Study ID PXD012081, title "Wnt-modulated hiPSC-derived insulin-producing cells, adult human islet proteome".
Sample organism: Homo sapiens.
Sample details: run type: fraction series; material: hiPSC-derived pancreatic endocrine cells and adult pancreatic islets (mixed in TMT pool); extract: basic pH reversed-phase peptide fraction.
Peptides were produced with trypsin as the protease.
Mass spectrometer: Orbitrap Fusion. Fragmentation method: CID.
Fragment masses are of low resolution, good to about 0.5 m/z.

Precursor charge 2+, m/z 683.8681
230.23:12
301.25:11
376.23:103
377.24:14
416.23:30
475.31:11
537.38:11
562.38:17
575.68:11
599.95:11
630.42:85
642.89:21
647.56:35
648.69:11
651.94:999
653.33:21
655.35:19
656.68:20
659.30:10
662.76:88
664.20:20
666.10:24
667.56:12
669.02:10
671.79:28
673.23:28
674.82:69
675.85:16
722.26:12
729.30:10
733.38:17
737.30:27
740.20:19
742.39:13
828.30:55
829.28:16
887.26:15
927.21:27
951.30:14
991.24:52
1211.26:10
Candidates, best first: {"(+229.16)-ADVDM(+15.99)VDK(+229.16)": "probable"}
PTMs: a TMT 6/10/11-plex tag on the N-terminus, oxidation on M5 and a TMT 6/10/11-plex tag on K8; Calculated mass: 1365.7216 Da; Explained intensity: 19%; Bond coverage: 3 of 7; Protein: Rabankyrin-5 (ANKFY1, Q9P2R3); Protein positions: 280-287
Fragment assignments: y(1) 376.23, y(4) 737.30, b(2) 416.23, b(4) 630.42, b(7) 991.24, precursor-H2O++ 674.82, y(1) M+1 377.24